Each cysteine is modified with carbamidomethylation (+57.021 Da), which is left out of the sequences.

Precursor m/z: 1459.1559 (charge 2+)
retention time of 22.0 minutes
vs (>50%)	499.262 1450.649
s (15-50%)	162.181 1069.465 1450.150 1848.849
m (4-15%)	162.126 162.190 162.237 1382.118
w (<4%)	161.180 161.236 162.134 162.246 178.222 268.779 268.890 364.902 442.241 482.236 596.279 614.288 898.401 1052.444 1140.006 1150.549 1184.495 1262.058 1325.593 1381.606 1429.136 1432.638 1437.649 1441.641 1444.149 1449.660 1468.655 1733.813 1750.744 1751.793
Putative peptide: GPP(ox)GAVGSP(ox)GVNGAP(ox)GEAGRDGNP(ox)GNDGPP(ox)GR
ID confidence: outside chance, 35%
Explained peaks:
mz,ion
442.241,y4
482.236,y5-NH3
499.262,y5
596.279,y6-H2O
614.288,y6
898.401,y9
1052.444,y11-NH3
1069.465,y11
1140.006,y24++
1150.549,b14
1184.495,y12
1325.593,y29++
1382.118,y30++
1432.638,b17-NH3
1449.660,b17
1450.150,parent-H2O++
1450.649,parent-NH3++
1468.655,y15
1733.813,b20
1750.744,y18-NH3
1848.849,b21

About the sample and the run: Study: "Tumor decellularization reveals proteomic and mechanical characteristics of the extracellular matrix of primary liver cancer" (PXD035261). The sample derives from Homo sapiens. The study characterizes the extracellular matrix of primary liver cancers (hepatocellular carcinoma and cholangiocarcinoma) by decellularizing tumor and adjacent liver tissue and profiling the matrix proteome, alongside mechanical testing. Tumor and adjacent non-tumor matrix scaffolds from patients were analyzed by label-free proteomics, some with repeat injections. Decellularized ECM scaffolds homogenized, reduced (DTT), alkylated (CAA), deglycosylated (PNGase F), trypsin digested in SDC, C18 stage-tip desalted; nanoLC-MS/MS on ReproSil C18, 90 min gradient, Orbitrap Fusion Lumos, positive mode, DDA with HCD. Proteins were digested with trypsin. The mass spectrometer used was Orbitrap Fusion Lumos, with HCD as the fragmentation method.